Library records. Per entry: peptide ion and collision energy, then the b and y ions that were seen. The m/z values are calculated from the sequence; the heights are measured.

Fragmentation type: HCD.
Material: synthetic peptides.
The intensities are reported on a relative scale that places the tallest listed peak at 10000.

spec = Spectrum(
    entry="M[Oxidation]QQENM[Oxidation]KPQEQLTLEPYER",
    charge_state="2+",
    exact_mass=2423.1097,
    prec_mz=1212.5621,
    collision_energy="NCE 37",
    mz=[175.1190, 276.1013, 304.1616, 404.1598, 533.2025, 564.2776, 647.2454, 693.3203, 751.8779, 806.4043, 815.9254, 907.4520, 1020.5360, 1148.5946, 1277.6372, 1405.6958, 1502.7485, 1630.8435],
    intensity=[1700, 1700, 400, 1200, 700, 8799, 500, 2000, 300, 1300, 300, 2200, 1200, 2400, 1000, 500, 10000, 900],
    assignment=["y1", "b2", "y2", "b3", "b4", "y4", "b5", "y5", "y12(2+)", "y6", "y13(2+)", "y7", "y8", "y9", "y10", "y11", "y12", "y13"]
)

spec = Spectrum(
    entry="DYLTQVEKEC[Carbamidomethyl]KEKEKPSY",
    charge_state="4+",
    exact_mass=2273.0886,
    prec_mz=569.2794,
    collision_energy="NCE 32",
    mz=[182.0812, 269.1132, 279.0975, 366.1660, 392.1816, 440.7242, 494.2609, 551.9432, 584.7870, 594.6295, 623.3035, 628.3120, 649.3083, 666.0067, 713.3558, 720.3563, 751.3985, 777.8771, 827.4113, 880.4411, 891.4406, 941.9644, 1008.5360],
    intensity=[2827, 652, 3696, 2391, 217, 217, 435, 652, 652, 1740, 435, 8911, 652, 10000, 1305, 435, 652, 2391, 4348, 435, 2174, 1087, 217],
    assignment=["y1", "y2", "b2", "y3", "b3", "y7(2+)", "y4", "y13(3+)", "y9(2+)", "y14(3+)", "y5", "y15(3+)", "y10(2+)", "y16(3+)", "y11(2+)", "b6", "y6", "y12(2+)", "y13(2+)", "y7", "y14(2+)", "y15(2+)", "y8"]
)

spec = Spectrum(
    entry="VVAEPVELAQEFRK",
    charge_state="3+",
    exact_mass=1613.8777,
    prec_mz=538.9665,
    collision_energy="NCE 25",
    mz=[199.1441, 270.1812, 399.2238, 608.8379, 673.3591, 707.3835, 708.8777, 758.4119, 778.4206, 891.5047, 1020.5472, 1216.6685],
    intensity=[1400, 200, 100, 3301, 600, 100, 10000, 1300, 200, 100, 200, 100],
    assignment=["b2", "b3", "b4", "y10(2+)", "y11(2+)", "y5", "y12(2+)", "y13(2+)", "y6", "y7", "y8", "y10"]
)

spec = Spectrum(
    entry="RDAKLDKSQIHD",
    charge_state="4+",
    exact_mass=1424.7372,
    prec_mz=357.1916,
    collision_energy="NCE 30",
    mz=[134.0448, 271.1037, 272.1353, 292.6794, 343.1725, 350.1928, 364.1903, 384.1878, 385.5436, 414.2403, 421.7038, 471.2674, 478.2458, 512.2463, 542.2933, 599.2784, 727.3734, 842.4003],
    intensity=[1500, 2900, 10000, 400, 2000, 700, 1300, 900, 700, 500, 1300, 1300, 1801, 300, 400, 1700, 600, 800],
    assignment=["y1", "y2", "b2", "b5(2+)", "b3", "b6(2+)", "y6(2+)", "y3", "y10(3+)", "b7(2+)", "y7(2+)", "b4", "y8(2+)", "y4", "y9(2+)", "y5", "y6", "y7"]
)

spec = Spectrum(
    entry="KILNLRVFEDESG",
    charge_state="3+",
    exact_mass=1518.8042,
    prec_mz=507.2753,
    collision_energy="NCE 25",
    mz=[163.0713, 242.1863, 369.7529, 419.2871, 492.8213, 557.3426, 614.8561, 679.3774, 722.8934],
    intensity=[3301, 100, 100, 200, 600, 1100, 3501, 10000, 1500],
    assignment=["y2", "b2", "b6(2+)", "b7(2+)", "b8(2+)", "b9(2+)", "b10(2+)", "b11(2+)", "b12(2+)"]
)

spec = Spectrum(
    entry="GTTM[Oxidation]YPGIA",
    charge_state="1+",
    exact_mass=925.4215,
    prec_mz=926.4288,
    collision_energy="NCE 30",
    mz=[203.1390, 357.2133, 407.1595, 520.2766, 570.2228, 724.2971, 837.3811],
    intensity=[800, 10000, 1400, 2800, 1801, 500, 900],
    assignment=["y2", "y4", "b4", "y5", "b5", "b7", "b8"]
)

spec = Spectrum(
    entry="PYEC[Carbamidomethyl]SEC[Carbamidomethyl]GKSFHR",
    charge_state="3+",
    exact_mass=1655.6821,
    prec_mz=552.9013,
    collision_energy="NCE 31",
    mz=[175.1190, 261.1234, 273.6428, 312.1779, 337.6903, 366.2010, 390.1660, 446.2163, 459.2463, 510.7376, 546.2783, 550.1966, 554.2537, 634.2690, 637.2286, 674.3733, 698.7903, 731.3947, 741.7925, 766.2712, 780.3219, 891.4254, 1020.4680, 1107.5000, 1111.4183, 1267.5306],
    intensity=[3101, 2800, 300, 800, 200, 200, 1200, 1200, 1200, 500, 4099, 500, 1400, 4800, 200, 700, 9702, 1700, 300, 400, 10000, 1801, 600, 1000, 200, 400],
    assignment=["y1", "b2", "y4(2+)", "y2", "y5(2+)", "y6(2+)", "b3", "y7(2+)", "y3", "y8(2+)", "y4", "b4", "y9(2+)", "y10(2+)", "b5", "y5", "y11(2+)", "y6", "b12(2+)", "b6", "y12(2+)", "y7", "y8", "y9", "b9", "y10"]
)

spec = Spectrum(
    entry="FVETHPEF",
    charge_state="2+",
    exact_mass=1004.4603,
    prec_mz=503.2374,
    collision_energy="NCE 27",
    mz=[166.0863, 247.1441, 376.1867, 392.1816, 420.6980, 429.7032, 529.2405, 614.2933, 630.2882, 759.3308, 840.3887, 858.3992],
    intensity=[900, 2900, 200, 2800, 200, 300, 700, 300, 1300, 10000, 400, 2900],
    assignment=["y1", "b2", "b3", "y3", "b7(2+)", "y7(2+)", "y4", "b5", "y5", "y6", "b7", "y7"]
)

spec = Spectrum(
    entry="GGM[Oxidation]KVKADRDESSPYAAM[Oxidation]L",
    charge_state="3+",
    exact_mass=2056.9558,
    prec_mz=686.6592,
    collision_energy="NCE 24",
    mz=[132.1019, 262.0856, 279.1373, 350.1744, 390.1806, 421.2115, 489.2490, 602.2930, 645.8090, 681.3276, 689.3250, 737.8514, 803.4080, 819.3831, 854.9016, 855.3917, 890.4202, 963.9379],
    intensity=[700, 100, 4199, 1300, 100, 400, 300, 100, 100, 500, 1100, 200, 100, 2900, 5898, 4900, 10000, 1801],
    assignment=["y1", "b3", "y2", "y3", "b4", "y4", "b5", "b11(2+)", "b12(2+)", "y6", "b13(2+)", "b14(2+)", "b8", "b15(2+)", "b16(2+)", "y8", "b17(2+)", "b18(2+)"]
)

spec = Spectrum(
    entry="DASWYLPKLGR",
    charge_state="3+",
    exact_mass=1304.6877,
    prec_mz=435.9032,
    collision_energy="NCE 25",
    mz=[187.0713, 232.1404, 285.6897, 342.2318, 345.2245, 423.7634, 473.3195, 516.8031, 560.3191, 570.3722, 595.8376, 683.4563, 846.5196],
    intensity=[2200, 100, 1200, 800, 300, 2300, 200, 2700, 10000, 3601, 300, 900, 1100],
    assignment=["b2", "y2", "y5(2+)", "y6(2+)", "y3", "y7(2+)", "y4", "y8(2+)", "y9(2+)", "y5", "y10(2+)", "y6", "y7"]
)